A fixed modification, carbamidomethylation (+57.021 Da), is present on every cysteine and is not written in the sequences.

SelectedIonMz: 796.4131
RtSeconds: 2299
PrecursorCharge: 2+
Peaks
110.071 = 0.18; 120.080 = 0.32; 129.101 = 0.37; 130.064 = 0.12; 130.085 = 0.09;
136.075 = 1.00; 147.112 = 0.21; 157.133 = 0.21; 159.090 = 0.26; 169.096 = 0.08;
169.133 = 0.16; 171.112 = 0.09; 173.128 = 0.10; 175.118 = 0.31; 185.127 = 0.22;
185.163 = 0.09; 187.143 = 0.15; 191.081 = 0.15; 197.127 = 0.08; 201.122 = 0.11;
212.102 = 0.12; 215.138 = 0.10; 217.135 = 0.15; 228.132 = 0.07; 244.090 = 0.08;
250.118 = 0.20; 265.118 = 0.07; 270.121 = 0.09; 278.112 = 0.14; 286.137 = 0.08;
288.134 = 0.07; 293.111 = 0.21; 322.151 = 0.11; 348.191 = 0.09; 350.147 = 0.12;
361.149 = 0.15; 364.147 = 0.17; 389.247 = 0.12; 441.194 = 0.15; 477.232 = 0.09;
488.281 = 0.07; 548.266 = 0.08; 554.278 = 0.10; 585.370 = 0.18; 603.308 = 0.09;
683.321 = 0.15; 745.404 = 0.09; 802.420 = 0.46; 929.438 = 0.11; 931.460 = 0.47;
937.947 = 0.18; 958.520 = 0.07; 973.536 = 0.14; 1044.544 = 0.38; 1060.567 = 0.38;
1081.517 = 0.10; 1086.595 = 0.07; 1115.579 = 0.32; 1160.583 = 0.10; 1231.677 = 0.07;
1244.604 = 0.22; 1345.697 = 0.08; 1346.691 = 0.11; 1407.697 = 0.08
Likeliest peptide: ALYEALEGCPVTIR, confident
Precursor error: +2.6 ppm
Matched intensity: 39%
Backbone bonds with an ion: 10 of 13
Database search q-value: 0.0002
Precursor neutral mass: 1590.812 Da
Order not shown by the fragments: A1-L2, P10-V11, T12-I13
Matched peaks: imm Y at 136.075, y8 at 931.460, y7 at 802.420, y9 at 1044.544, y10 at 1115.579, y1 at 175.118, b2 at 185.127, a2 at 157.133, y5 at 585.370, int(YEA) at 364.147, y3 at 389.247, y6 at 745.404, b3 at 348.191, b4 at 477.232, y12 at 1407.697, b5 at 548.266

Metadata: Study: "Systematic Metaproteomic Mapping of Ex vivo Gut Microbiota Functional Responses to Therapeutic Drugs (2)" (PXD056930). Experimental condition: organism: human gut metagenome; material: feces (ex vivo cultured gut microbiota). Enzyme: trypsin. Instrument: Orbitrap Exploris 480, HCD.